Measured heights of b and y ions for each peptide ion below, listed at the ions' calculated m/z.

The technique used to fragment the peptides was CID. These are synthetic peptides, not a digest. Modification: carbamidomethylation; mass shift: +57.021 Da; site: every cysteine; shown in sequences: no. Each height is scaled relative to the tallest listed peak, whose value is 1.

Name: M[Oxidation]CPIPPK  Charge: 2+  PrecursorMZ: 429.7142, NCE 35
> 147.113	0.02 "y1"
> 244.166	0.10 "y2"
> 276.181	0.02 "y5^2"
> 308.073	0.37 "b2"
> 341.218	1.00 "y3"
> 356.197	0.01 "y6^2"
> 405.126	0.03 "b3"
> 454.302	0.04 "y4"
> 518.210	0.69 "b4"
> 551.355	0.58 "y5"
> 615.263	0.06 "b5"
> 711.386	0.03 "y6"
> 712.316	0.03 "b6"

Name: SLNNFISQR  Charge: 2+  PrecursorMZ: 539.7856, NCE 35
> 175.119	0.05 "y1"
> 201.123	0.12 "b2"
> 303.178	0.10 "y2"
> 315.166	0.03 "b3"
> 325.685	0.01 "y5^2"
> 390.210	1.00 "y3"
> 429.209	0.11 "b4"
> 439.728	0.62 "y7^2"
> 496.270	0.04 "y8^2"
> 503.294	0.67 "y4"
> 576.278	0.33 "b5"
> 650.362	0.28 "y5"
> 689.362	0.28 "b6"
> 764.405	0.21 "y6"
> 776.394	0.03 "b7"
> 878.448	0.52 "y7"
> 904.452	0.03 "b8"

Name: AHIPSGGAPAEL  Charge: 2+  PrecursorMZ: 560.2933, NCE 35
> 209.103	0.03 "b2"
> 261.145	0.03 "y2"
> 282.150	0.01 "b6^2"
> 322.187	0.10 "b3"
> 332.182	0.01 "y3"
> 346.180	0.01 "b8^2"
> 394.706	0.03 "b9^2"
> 419.240	0.01 "b4"
> 429.234	0.68 "y4"
> 430.225	0.16 "b10^2"
> 494.746	1.00 "b11^2"
> 500.271	0.03 "y5"
> 506.272	0.02 "b5"
> 524.775	0.01 "y11^2"
> 614.314	0.02 "y7"
> 620.315	0.03 "b7"
> 691.352	0.83 "b8"
> 701.346	0.01 "y8"
> 788.405	0.01 "b9"
> 798.399	0.10 "y9"
> 859.442	0.12 "b10"
> 911.483	0.01 "y10"
> 988.485	0.07 "b11"

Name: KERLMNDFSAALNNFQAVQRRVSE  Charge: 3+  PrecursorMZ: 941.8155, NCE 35
> 323.685	0.01 "y5^2"
> 329.689	0.01 "b5^2"
> 334.161	0.01 "y3"
> 386.710	0.01 "b6^2"
> 387.714	0.01 "y6^2"
> 414.246	0.04 "b3"
> 437.249	0.01 "y7^2"
> 444.224	0.01 "b7^2"
> 490.262	0.04 "y4"
> 527.330	0.01 "b4"
> 536.797	0.01 "y9^2"
> 561.274	0.01 "b9^2"
> 596.793	0.03 "b10^2"
> 610.331	0.03 "y10^2"
> 632.311	0.04 "b11^2"
> 646.363	0.01 "y5"
> 658.370	0.04 "b5"
> 667.352	0.03 "y11^2"
> 688.853	0.02 "b12^2"
> 724.374	0.03 "y12^2"
> 772.413	0.04 "b6"
> 774.422	0.02 "y6"
> 780.916	0.04 "y13^2"
> 802.896	0.04 "b14^2"
> 816.434	0.05 "y14^2"
> 873.490	0.02 "y7"
> 876.430	0.04 "b15^2"
> 887.440	0.56 "b7"
> 895.469	0.10 "y16^2"
> 944.527	0.01 "y8"
> 969.003	1.00 "y17^2"
> 975.978	0.01 "b17^2"
> 1025.512	0.03 "b18^2"
> 1026.516	0.07 "y18^2"
> 1034.509	0.02 "b8"
> 1072.586	0.01 "y9"
> 1083.538	0.07 "y19^2"
> 1089.542	0.01 "b19^2"
> 1121.541	0.01 "b9"
> 1149.058	0.12 "y20^2"
> 1167.592	0.05 "b20^2"
> 1192.578	0.02 "b10"
> 1205.600	0.28 "y21^2"
> 1219.654	0.01 "y10"
> 1245.643	0.01 "b21^2"
> 1263.615	0.05 "b11"
> 1283.651	0.02 "y22^2"
> 1333.697	0.01 "y11"
> 1338.693	0.01 "b23^2"
> 1376.699	0.02 "b12"
> 1447.740	0.01 "y12"
> 1490.742	0.02 "b13"
> 1560.824	0.01 "y13"
> 1604.785	0.01 "b14"
> 1751.853	0.01 "b15"
> 1789.930	0.01 "y16"
> 1879.912	0.01 "b16"
> 1950.949	0.01 "b17"

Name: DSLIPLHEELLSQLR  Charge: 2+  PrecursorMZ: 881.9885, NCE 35
> 288.203	0.02 "y2"
> 316.150	0.07 "b3"
> 416.262	0.02 "y3"
> 429.234	0.04 "b4"
> 453.240	0.01 "b8^2"
> 494.277	0.01 "y8^2"
> 503.294	0.11 "y4"
> 517.761	0.01 "b9^2"
> 526.287	0.01 "b5"
> 562.807	0.26 "y9^2"
> 574.303	0.01 "b10^2"
> 616.378	0.08 "y5"
> 619.349	0.02 "y10^2"
> 639.371	0.01 "b6"
> 667.875	1.00 "y11^2"
> 674.361	0.01 "b12^2"
> 724.417	0.14 "y12^2"
> 729.462	0.08 "y6"
> 738.391	0.01 "b13^2"
> 776.430	0.04 "b7"
> 780.959	0.03 "y13^2"
> 794.933	0.01 "b14^2"
> 824.475	0.21 "y14^2"
> 858.504	0.13 "y7"
> 905.473	0.02 "b8"
> 987.547	0.22 "y8"
> 1034.515	0.02 "b9"
> 1124.606	0.16 "y9"
> 1147.599	0.03 "b10"
> 1237.690	0.04 "y10"
> 1260.683	0.04 "b11"
> 1334.743	0.90 "y11"
> 1347.715	0.01 "b12"
> 1447.827	0.01 "y12"
> 1475.774	0.01 "b13"
> 1560.911	0.01 "y13"
> 1588.858	0.01 "b14"
> 1647.943	0.01 "y14"

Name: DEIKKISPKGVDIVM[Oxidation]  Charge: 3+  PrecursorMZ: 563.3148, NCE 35
> 166.053	0.10 "y1"
> 243.632	0.01 "b4^2"
> 245.077	0.02 "b2"
> 265.122	0.09 "y2"
> 307.679	0.01 "b5^2"
> 358.161	0.02 "b3"
> 364.221	0.01 "b6^2"
> 378.206	0.01 "y3"
> 389.212	0.01 "y7^2"
> 437.739	0.01 "y8^2"
> 456.263	0.01 "b8^2"
> 481.255	0.01 "y9^2"
> 486.256	0.01 "b4"
> 493.233	0.02 "y4"
> 537.797	0.01 "y10^2"
> 548.822	0.01 "b10^2"
> 592.301	0.01 "y5"
> 598.356	0.03 "b11^2"
> 601.844	0.01 "y11^2"
> 614.351	0.02 "b5"
> 649.323	0.01 "y6"
> 655.869	0.06 "b12^2"
> 665.892	0.01 "y12^2"
> 712.411	0.40 "b13^2"
> 722.434	0.04 "y13^2"
> 727.435	0.04 "b6"
> 761.946	1.00 "b14^2"
> 777.417	0.01 "y7"
> 786.955	0.01 "y14^2"
> 814.467	0.04 "b7"
> 874.470	0.01 "y8"
> 911.520	0.01 "b8"
> 961.502	0.01 "y9"
> 1039.615	0.01 "b9"
> 1074.586	0.01 "y10"
> 1096.636	0.01 "b10"
> 1195.704	0.01 "b11"
> 1202.681	0.01 "y11"
> 1310.731	0.01 "b12"
> 1423.816	0.01 "b13"

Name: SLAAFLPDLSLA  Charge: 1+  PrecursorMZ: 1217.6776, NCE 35
> 343.198	0.01 "b4"
> 403.255	0.01 "y4"
> 490.266	0.01 "b5"
> 518.282	0.01 "y5"
> 603.350	0.05 "b6"
> 615.335	0.39 "y6"
> 700.403	0.01 "b7"
> 728.419	0.11 "y7"
> 815.430	0.05 "b8"
> 875.487	0.03 "y8"
> 928.514	0.24 "b9"
> 946.524	0.04 "y9"
> 1015.546	0.25 "b10"
> 1017.562	0.03 "y10"
> 1128.630	1.00 "b11"

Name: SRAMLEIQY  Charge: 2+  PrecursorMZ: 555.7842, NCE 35
> 182.081	0.28 "y1"
> 244.140	0.04 "b2"
> 280.155	0.01 "b5^2"
> 310.140	0.21 "y2"
> 315.178	0.01 "b3"
> 344.676	0.03 "b6^2"
> 401.218	0.39 "b7^2"
> 423.224	0.17 "y3"
> 446.218	0.10 "b4"
> 465.247	1.00 "b8^2"
> 512.268	0.10 "y8^2"
> 559.302	0.01 "b5"
> 665.350	0.04 "y5"
> 688.345	0.40 "b6"
> 796.391	0.01 "y6"
> 801.429	0.49 "b7"
> 867.428	0.03 "y7"
> 929.487	0.81 "b8"

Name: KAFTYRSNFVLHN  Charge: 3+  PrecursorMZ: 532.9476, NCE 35
> 192.106	0.01 "y3^2"
> 200.139	0.02 "b2"
> 270.120	0.07 "y2"
> 306.163	0.01 "b5^2"
> 315.174	0.01 "y5^2"
> 347.208	0.01 "b3"
> 383.204	0.04 "y3"
> 384.214	0.01 "b6^2"
> 427.730	0.01 "b7^2"
> 448.255	0.01 "b4"
> 482.272	0.03 "y4"
> 484.751	0.04 "b8^2"
> 493.762	0.03 "y8^2"
> 558.285	0.02 "b9^2"
> 575.294	0.04 "y9^2"
> 607.819	0.10 "b10^2"
> 611.319	0.01 "b5"
> 625.817	0.13 "y10^2"
> 629.341	0.05 "y5"
> 664.362	0.39 "b11^2"
> 699.352	0.62 "y11^2"
> 732.891	0.17 "b12^2"
> 734.870	1.00 "y12^2"
> 743.383	0.01 "y6"
> 767.420	0.01 "b6"
> 830.416	0.01 "y7"
> 854.452	0.01 "b7"
> 968.495	0.01 "b8"
> 986.517	0.01 "y8"
> 1115.563	0.01 "b9"
> 1149.580	0.01 "y9"
> 1214.632	0.01 "b10"
> 1327.716	0.01 "b11"

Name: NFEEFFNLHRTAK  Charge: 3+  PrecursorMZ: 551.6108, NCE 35
> 160.102	0.01 "y3^2"
> 218.150	0.01 "y2"
> 238.153	0.01 "y4^2"
> 262.119	0.07 "b2"
> 306.682	0.01 "y5^2"
> 319.198	0.01 "y3"
> 363.224	0.01 "y6^2"
> 391.161	0.02 "b3"
> 420.246	0.01 "y7^2"
> 475.299	0.01 "y4"
> 493.780	0.02 "y8^2"
> 520.204	0.01 "b4"
> 567.314	0.04 "y9^2"
> 589.767	0.01 "b9^2"
> 612.358	0.01 "y5"
> 631.836	0.22 "y10^2"
> 667.272	0.01 "b5"
> 696.357	1.00 "y11^2"
> 718.341	0.01 "b11^2"
> 725.442	0.01 "y6"
> 753.860	0.01 "b12^2"
> 769.891	0.07 "y12^2"
> 814.341	0.01 "b6"
> 839.485	0.01 "y7"
> 928.384	0.01 "b7"
> 1133.621	0.01 "y9"
> 1178.526	0.01 "b9"

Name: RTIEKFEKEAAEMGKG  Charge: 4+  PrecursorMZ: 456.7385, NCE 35
> 131.081	0.01 "y3^2"
> 186.124	0.17 "b3^2"
> 196.602	0.03 "y4^2"
> 204.134	0.09 "y2"
> 210.131	0.01 "b5^3"
> 250.645	0.02 "b4^2"
> 258.156	0.06 "b2"
> 259.154	0.02 "b6^3"
> 261.123	0.23 "y5^2"
> 261.156	0.23 "y3"
> 296.642	0.03 "y6^2"
> 302.168	0.02 "b7^3"
> 314.692	0.08 "b5^2"
> 332.160	0.04 "y7^2"
> 371.240	0.35 "b3"
> 388.227	0.33 "b6^2"
> 392.196	0.60 "y4"
> 396.681	0.19 "y8^2"
> 399.525	0.23 "y11^3"
> 411.559	0.36 "b10^3"
> 435.238	0.33 "b11^3"
> 442.224	0.63 "y12^3"
> 460.729	0.05 "y9^2"
> 478.253	0.19 "b12^3"
> 485.238	0.08 "y13^3"
> 500.283	0.67 "b4"
> 516.795	0.47 "b8^2"
> 521.239	0.44 "y5"
> 525.250	0.28 "y10^2"
> 540.940	0.15 "b14^3"
> 556.615	0.12 "y15^3"
> 581.317	0.31 "b9^2"
> 583.638	0.24 "b15^3"
> 592.276	0.30 "y6"
> 598.784	1.00 "y11^2"
> 616.835	0.26 "b10^2"
> 628.378	0.45 "b5"
> 652.354	0.26 "b11^2"
> 662.832	0.08 "y12^2"
> 663.313	0.20 "y7"
> 716.875	0.18 "b12^2"
> 727.353	0.04 "y13^2"
> 775.446	0.03 "b6"
> 782.395	0.03 "b13^2"
> 792.356	0.06 "y8"
> 810.906	0.04 "b14^2"
> 834.419	0.01 "y15^2"
> 904.489	0.02 "b7"
> 920.451	0.03 "y9"
> 1049.493	0.01 "y10"

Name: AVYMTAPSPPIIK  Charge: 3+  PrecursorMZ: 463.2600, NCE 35
> 147.113	0.05 "y1"
> 171.113	0.37 "b2"
> 187.144	0.01 "y3^2"
> 260.197	0.02 "y2"
> 284.197	0.12 "y5^2"
> 334.176	0.04 "b3"
> 373.281	0.01 "y3"
> 376.239	1.00 "y7^2"
> 462.282	0.01 "y9^2"
> 470.334	0.03 "y4"
> 527.802	0.01 "y10^2"
> 567.386	0.35 "y5"
> 609.334	0.11 "y11^2"
> 637.301	0.09 "b6"
> 654.419	0.12 "y6"
> 734.354	0.01 "b7"
> 751.471	0.20 "y7"
> 821.386	0.04 "b8"
> 822.508	0.01 "y8"
> 1128.576	0.01 "b11"

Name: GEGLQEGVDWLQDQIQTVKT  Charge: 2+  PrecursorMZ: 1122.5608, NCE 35
> 347.229	0.04 "y3"
> 357.177	0.02 "b4"
> 448.277	0.19 "y4"
> 485.235	0.08 "b5"
> 576.335	0.26 "y5"
> 587.327	0.02 "y10^2"
> 614.278	0.11 "b6"
> 671.299	0.06 "b7"
> 680.367	0.03 "y11^2"
> 689.419	0.16 "y6"
> 737.880	0.03 "y12^2"
> 770.368	0.25 "b8"
> 787.415	0.02 "y13^2"
> 815.925	0.01 "y14^2"
> 817.478	0.28 "y7"
> 880.447	0.02 "y15^2"
> 885.395	0.41 "b9"
> 932.505	0.59 "y8"
> 1001.018	0.04 "y17^2"
> 1060.563	0.75 "y9"
> 1063.032	0.11 "b19^2"
> 1071.474	0.36 "b10"
> 1094.050	0.03 "y19^2"
> 1173.647	0.65 "y10"
> 1184.558	0.33 "b11"
> 1312.617	0.23 "b12"
> 1359.727	0.74 "y11"
> 1427.644	0.25 "b13"
> 1474.754	1.00 "y12"
> 1555.702	0.14 "b14"
> 1573.822	0.10 "y13"
> 1630.844	0.47 "y14"
> 1668.786	0.27 "b15"
> 1759.886	0.23 "y15"
> 1796.845	0.16 "b16"
> 1887.945	0.03 "y16"
> 1897.893	0.05 "b17"
> 1996.961	0.25 "b18"